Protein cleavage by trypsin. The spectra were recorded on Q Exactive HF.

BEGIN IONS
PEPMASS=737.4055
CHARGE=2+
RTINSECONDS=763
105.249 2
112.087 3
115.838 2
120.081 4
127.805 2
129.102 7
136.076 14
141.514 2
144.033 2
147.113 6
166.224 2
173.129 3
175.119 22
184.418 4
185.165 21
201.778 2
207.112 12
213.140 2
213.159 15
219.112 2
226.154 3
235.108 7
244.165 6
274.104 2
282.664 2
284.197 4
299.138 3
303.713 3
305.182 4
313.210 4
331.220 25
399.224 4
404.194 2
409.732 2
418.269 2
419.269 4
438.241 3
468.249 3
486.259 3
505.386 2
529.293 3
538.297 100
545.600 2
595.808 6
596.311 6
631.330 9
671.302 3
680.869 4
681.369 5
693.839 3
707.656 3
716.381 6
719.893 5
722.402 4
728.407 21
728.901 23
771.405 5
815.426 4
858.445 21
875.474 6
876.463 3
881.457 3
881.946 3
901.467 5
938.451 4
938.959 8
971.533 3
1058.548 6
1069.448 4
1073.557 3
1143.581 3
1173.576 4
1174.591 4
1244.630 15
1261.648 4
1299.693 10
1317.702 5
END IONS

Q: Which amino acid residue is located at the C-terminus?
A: Arginine, symbol R.

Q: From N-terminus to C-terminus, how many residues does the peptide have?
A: 13 residues long.

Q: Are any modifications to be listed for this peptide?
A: No, none to report.

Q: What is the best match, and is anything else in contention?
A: LVADSISSQLERR
P(correct): 0.99

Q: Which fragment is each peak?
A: 175.119: y1, 331.220: y2, 875.474: y7, 438.241: y7^2+, 538.297: y9^2+, 595.808: y10^2+, 1261.648: y11, 631.330: y11^2+, 680.869: y12^2+, 213.159: b2, 284.197: b3, 399.224: b4, 486.259: b5, 901.467: b9, 1143.581: b11, 1299.693: b12, 313.210: y2-H2O, 771.405: y6-NH3, 858.445: y7-NH3, 971.533: y8-NH3, 1058.548: y9-NH3, 529.293: y9-H2O^2+, 1173.576: y10-NH3, 1244.630: y11-NH3, 468.249: b5-H2O, 185.165: a2, 728.407: precursor-H2O^2+, 728.901: precursor-NH3^2+, 274.104: int ADS, 112.087: imm. R-NH3, 596.311: y10^2+ M+1, 681.369: y12^2+ M+1

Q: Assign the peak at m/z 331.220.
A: The peak at m/z 331.220 is the ion y2, which here means the last 2 residues (RR), charge 1+.

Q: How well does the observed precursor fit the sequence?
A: Theory gives m/z 737.4046; the error is then +1.2 ppm.